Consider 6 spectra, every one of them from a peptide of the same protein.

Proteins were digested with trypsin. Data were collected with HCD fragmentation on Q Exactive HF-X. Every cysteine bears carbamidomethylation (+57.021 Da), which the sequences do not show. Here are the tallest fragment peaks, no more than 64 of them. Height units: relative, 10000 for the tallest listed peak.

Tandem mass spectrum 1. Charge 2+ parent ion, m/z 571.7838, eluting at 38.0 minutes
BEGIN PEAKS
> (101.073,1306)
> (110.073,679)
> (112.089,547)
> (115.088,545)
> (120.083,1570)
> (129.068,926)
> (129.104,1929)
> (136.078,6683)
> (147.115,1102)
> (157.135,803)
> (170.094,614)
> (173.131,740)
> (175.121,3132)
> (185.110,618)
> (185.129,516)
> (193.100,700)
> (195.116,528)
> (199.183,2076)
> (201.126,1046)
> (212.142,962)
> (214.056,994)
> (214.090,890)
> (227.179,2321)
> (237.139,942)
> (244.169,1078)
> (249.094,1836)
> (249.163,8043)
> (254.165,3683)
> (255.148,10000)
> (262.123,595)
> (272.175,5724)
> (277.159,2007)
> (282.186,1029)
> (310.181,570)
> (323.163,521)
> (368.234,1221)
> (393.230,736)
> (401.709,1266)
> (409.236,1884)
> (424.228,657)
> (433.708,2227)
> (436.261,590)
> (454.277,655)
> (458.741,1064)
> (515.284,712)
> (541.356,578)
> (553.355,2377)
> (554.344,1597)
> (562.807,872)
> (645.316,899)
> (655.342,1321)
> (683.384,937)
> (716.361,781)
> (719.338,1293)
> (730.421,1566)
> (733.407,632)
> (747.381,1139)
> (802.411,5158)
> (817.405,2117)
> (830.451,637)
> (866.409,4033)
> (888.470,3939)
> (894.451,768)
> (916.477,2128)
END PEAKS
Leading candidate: YIFM(ox)YHPR
Probability correct: 99%
Labelled peaks: y1 at 175.121 | y2 at 272.175 | y3 at 409.236 | y5 at 719.338 | y6 at 866.409 | y6^2+ at 433.708 | b2 at 277.159 | b3 at 424.228 | y2-H2O at 254.165 | y2-NH3 at 255.148 | y5-CH4SO at 655.342 | y6-CH4SO at 802.411 | y6-CH4SO^2+ at 401.709 | a2 at 249.163 | immonium H at 110.073 | immonium R-NH3 at 112.089 | immonium F at 120.083 | immonium Y at 136.078
Probably mixed in: ILVTAHDAFR/2 at m/z 571.83, with b2 at 227.179 | y3 at 393.230 | y5 at 645.316 | y6 at 716.361 | y7 at 817.405 | y8 at 916.477

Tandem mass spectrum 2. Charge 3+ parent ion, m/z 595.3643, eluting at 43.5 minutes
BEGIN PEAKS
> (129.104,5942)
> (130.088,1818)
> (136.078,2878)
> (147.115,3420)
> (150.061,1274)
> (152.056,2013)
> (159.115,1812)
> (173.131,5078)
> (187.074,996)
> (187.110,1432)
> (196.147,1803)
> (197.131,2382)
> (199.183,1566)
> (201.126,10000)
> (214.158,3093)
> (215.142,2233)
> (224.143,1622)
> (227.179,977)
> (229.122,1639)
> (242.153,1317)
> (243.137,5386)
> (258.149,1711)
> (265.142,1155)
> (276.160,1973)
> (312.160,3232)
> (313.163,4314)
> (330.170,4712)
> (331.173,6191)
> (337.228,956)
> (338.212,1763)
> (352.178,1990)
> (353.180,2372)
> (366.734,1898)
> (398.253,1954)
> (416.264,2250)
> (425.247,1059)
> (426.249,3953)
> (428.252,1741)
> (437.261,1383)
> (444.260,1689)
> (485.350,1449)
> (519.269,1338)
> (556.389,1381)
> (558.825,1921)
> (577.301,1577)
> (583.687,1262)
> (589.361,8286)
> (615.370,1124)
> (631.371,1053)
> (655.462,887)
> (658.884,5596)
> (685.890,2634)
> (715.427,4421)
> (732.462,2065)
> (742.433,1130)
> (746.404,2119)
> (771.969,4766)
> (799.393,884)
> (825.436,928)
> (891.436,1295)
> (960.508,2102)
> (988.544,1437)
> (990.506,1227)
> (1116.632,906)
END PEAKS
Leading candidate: QLLLSIKDNKELIEK
Probability correct: 99%
Labelled peaks: y1 at 147.115 | y2 at 276.160 | y5 at 631.371 | y7^2+ at 437.261 | y8 at 988.544 | y9 at 1116.632 | y9^2+ at 558.825 | y10^2+ at 615.370 | y11^2+ at 658.884 | y12^2+ at 715.427 | y13^2+ at 771.969 | b2 at 242.153 | y1-H2O at 129.104 | y1-NH3 at 130.088 | y2-H2O at 258.149 | y7-H2O^2+ at 428.252 | b2-H2O at 224.143 | b3-H2O at 337.228 | b3-NH3 at 338.212 | a2 at 214.158 | precursor-H2O^3+ at 589.361

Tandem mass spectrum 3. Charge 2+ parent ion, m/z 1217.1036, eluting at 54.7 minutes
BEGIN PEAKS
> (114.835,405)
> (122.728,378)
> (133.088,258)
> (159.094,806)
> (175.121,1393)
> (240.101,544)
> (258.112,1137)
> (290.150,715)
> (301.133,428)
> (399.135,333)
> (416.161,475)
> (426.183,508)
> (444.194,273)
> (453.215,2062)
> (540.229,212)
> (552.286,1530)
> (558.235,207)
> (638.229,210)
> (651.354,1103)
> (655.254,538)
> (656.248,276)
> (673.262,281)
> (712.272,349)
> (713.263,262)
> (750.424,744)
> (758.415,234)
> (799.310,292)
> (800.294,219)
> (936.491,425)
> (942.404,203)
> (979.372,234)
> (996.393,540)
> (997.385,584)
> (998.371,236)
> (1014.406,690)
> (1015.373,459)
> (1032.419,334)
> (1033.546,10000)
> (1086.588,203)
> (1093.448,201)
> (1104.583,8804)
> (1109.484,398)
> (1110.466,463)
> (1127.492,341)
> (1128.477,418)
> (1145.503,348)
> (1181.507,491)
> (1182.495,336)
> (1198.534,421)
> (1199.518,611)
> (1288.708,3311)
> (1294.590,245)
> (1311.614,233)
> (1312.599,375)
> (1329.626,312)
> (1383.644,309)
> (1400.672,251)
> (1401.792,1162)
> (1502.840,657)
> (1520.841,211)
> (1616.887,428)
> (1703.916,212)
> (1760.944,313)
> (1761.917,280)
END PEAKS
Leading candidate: EQWNDGSNTLAIAPGEVVVYDR
Probability correct: 95%
Next best: QEWNDGSNTLAIAPGEVVVYDR, probability 5%
Labelled peaks under the best match: y1 at 175.121 | y2 at 290.150 | y3 at 453.215 | y4 at 552.286 | y5 at 651.354 | y6 at 750.424 | y8 at 936.491 | y9 at 1033.546 | y10 at 1104.583 | y12 at 1288.708 | y13 at 1401.792 | y14 at 1502.840 | y15 at 1616.887 | y16 at 1703.916 | y17 at 1760.944 | b2 at 258.112 | b3 at 444.194 | b4 at 558.235 | b5 at 673.262 | b9 at 1032.419 | b10 at 1145.503 | b12 at 1329.626 | b13 at 1400.672 | b2-H2O at 240.101 | b3-H2O at 426.183 | b4-H2O at 540.229 | b5-H2O at 655.254 | b6-H2O at 712.272 | b6-NH3 at 713.263 | b7-H2O at 799.310 | b7-NH3 at 800.294 | b9-H2O at 1014.406 | b10-H2O at 1127.492 | b10-NH3 at 1128.477 | b11-H2O at 1198.534 | b11-NH3 at 1199.518 | b12-H2O at 1311.614 | b12-NH3 at 1312.599 | b13-NH3 at 1383.644 | int. WN at 301.133 | int. WND at 416.161 | immonium W at 159.094

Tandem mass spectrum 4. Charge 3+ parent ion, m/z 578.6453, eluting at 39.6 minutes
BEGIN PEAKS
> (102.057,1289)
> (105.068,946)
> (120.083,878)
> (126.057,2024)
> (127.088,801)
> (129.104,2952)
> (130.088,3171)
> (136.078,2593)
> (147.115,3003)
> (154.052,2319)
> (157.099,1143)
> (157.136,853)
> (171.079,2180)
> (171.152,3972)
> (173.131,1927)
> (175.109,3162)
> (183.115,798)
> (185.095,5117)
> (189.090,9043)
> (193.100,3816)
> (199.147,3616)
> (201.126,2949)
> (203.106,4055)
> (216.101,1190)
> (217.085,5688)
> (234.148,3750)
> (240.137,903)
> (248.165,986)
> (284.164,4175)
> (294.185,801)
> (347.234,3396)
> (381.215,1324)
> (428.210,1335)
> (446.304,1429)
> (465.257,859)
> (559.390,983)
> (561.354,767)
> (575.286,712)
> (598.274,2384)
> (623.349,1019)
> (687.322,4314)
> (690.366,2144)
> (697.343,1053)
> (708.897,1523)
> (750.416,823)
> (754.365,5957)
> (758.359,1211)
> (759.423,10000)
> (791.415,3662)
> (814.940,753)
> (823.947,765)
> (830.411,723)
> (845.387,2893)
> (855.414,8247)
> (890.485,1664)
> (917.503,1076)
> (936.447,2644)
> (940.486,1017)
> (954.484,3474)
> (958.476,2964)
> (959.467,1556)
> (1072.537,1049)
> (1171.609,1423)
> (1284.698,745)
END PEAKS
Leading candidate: SETTRIEGGDELVLSK
Probability correct: 99%
Labelled peaks: y1 at 147.115 | y2 at 234.148 | y3 at 347.234 | y4 at 446.304 | y5 at 559.390 | y9 at 917.503 | y13^2+ at 708.897 | y14^2+ at 759.423 | y15^2+ at 823.947 | b2 at 217.085 | b5 at 575.286 | y1-H2O at 129.104 | y1-NH3 at 130.088 | y14-H2O^2+ at 750.416 | y15-H2O^2+ at 814.940 | a2 at 189.090 | immonium E at 102.057

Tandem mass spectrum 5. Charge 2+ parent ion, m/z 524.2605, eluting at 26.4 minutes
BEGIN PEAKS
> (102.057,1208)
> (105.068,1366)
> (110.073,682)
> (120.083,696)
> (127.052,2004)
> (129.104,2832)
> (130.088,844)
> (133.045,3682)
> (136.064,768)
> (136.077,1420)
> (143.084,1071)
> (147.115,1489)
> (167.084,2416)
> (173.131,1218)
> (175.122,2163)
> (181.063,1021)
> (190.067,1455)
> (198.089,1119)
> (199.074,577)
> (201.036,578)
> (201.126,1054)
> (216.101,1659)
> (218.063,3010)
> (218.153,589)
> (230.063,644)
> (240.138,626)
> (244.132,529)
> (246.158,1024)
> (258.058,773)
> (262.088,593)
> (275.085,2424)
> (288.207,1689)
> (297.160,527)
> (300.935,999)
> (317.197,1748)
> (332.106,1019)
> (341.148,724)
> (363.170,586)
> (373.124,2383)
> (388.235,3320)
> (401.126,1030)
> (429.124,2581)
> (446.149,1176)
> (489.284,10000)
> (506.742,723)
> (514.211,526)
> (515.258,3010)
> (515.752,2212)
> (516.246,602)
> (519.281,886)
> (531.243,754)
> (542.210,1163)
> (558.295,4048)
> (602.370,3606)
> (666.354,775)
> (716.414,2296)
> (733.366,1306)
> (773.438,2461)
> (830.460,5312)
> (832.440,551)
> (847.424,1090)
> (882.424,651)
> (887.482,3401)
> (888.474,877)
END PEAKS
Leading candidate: CGGGNITAAAR
Probability correct: 99%
Labelled peaks: y1 at 175.122 | y2 at 246.158 | y3 at 317.197 | y4 at 388.235 | y5 at 489.284 | y6 at 602.370 | y7 at 716.414 | y8 at 773.438 | y9 at 830.460 | y10 at 887.482 | b2 at 218.063 | b3 at 275.085 | b4 at 332.106 | b5 at 446.149 | b5-NH3 at 429.124 | b6-NH3 at 542.210 | a1 at 133.045 | a2 at 190.067 | precursor-H2O^2+ at 515.258 | precursor-NH3^2+ at 515.752 | int. AA at 143.084 | int. TAA at 244.132

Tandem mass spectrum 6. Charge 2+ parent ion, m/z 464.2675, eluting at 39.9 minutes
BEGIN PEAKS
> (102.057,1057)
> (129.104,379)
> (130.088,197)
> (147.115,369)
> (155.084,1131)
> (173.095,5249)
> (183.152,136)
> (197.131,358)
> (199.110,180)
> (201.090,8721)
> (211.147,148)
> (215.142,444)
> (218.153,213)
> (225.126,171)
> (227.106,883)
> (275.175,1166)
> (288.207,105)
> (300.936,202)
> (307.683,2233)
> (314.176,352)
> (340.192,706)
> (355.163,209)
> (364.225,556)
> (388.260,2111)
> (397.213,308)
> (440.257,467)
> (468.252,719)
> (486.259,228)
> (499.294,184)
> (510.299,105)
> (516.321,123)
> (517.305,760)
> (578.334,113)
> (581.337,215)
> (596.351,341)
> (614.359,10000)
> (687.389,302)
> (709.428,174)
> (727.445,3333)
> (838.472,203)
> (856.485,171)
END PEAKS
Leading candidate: AELPELGAK
Probability correct: 99%
Labelled peaks: y1 at 147.115 | y2 at 218.153 | y3 at 275.175 | y4 at 388.260 | y5 at 517.305 | y6 at 614.359 | y6^2+ at 307.683 | y7 at 727.445 | y7^2+ at 364.225 | y8 at 856.485 | b2 at 201.090 | b3 at 314.176 | y1-H2O at 129.104 | y1-NH3 at 130.088 | y5-H2O at 499.294 | y6-H2O at 596.351 | y7-H2O at 709.428 | y8-H2O at 838.472 | a2 at 173.095 | int. LP-CO at 183.152 | int. PE-CO at 199.110 | int. LP at 211.147 | int. PE at 227.106 | int. ELP at 340.192 | int. PELG at 397.213 | int. PELGA at 468.252 | immonium E at 102.057

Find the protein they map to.
Arginine deiminase (arcA, A0AAW8RAT9, Carnobacterium divergens).

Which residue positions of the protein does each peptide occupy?
QLLLSIKDNKELIEK (109-123), AELPELGAK (131-139), YIFMYHPR (192-199), SETTRIEGGDELVLSK (212-227), CGGGNITAAAR (336-346), EQWNDGSNTLAIAPGEVVVYDR (347-368).

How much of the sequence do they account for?
That is 81 of 412 residues, so 20%.